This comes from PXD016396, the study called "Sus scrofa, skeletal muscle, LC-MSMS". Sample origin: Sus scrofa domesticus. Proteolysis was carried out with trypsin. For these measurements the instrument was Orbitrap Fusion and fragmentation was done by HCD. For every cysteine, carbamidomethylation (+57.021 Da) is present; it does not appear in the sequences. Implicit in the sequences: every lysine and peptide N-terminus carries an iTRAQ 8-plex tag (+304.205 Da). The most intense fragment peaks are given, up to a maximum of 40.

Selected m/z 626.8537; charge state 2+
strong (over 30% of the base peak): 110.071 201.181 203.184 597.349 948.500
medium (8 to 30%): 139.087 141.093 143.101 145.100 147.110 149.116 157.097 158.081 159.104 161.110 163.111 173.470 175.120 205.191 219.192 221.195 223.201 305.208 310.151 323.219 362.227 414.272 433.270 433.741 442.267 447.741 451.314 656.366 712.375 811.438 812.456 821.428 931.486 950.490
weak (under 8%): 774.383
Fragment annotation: 597.349: y5, 110.071: Imm-H, 175.120: y1, 811.438: y7, 442.267: b1, 656.366: b3, 414.272: a1, 712.375: y6, 310.151: THA internal, 447.741: b5^2
Assignment: HVDTHALR
Probability correct: 0.98
Monoisotopic mass: 1251.6991 Da
Precursor error: -5.0 ppm
Intensity explained: 28%
Cleavages seen: 5 of 7
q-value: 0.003